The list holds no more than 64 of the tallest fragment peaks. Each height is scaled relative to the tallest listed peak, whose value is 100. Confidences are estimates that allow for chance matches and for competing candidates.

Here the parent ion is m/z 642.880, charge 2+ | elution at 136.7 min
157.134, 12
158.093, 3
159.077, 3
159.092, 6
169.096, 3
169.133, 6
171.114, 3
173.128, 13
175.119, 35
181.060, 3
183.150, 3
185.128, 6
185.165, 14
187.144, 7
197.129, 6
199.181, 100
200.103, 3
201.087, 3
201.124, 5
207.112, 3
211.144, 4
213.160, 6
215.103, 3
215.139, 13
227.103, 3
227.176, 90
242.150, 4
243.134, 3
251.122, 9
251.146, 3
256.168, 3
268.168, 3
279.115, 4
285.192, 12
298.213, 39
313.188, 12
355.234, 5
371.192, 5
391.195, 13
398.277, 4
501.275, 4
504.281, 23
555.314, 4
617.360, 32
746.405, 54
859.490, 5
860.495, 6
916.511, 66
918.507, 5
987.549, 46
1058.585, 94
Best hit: LLAAGIEILSER - 0.99
Matched intensity: 84%
Cleavages seen: 9 of 11
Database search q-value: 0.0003
Residues whose order the peaks leave open: S10-E11
Matched peaks: 199.181 -> a2+, 1058.585 -> y10+, 227.176 -> b2+, 916.511 -> y8+, 746.405 -> y6+, 987.549 -> y9+, 298.213 -> b3+, 175.119 -> y1+, 617.360 -> y5+, 504.281 -> y4+, 173.128 -> LS-CO internal, 391.195 -> y3+, 215.139 -> IE-CO internal, 313.188 -> LAAG internal, 157.134 -> LA-CO internal, 185.128 -> LA internal, 201.124 -> LS internal, 371.192 -> AGIE internal, 859.490 -> y7+, 242.150 -> AGI internal, 171.114 -> GI internal, 243.134 -> IE internal, 200.103 -> AAG internal, 256.168 -> LAA internal, 158.093 -> y1-NH3+

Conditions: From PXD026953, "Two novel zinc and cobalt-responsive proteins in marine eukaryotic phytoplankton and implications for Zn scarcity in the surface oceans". Recorded for this sample: organism: Thalassiosira pseudonana; strain: CCMP1335; material: whole cells; treatment: cobalt added (no zinc); time: log phase; medium: EDTA-buffered trace metal seawater medium. enzyme=trypsin. Analysis was carried out on Q Exactive.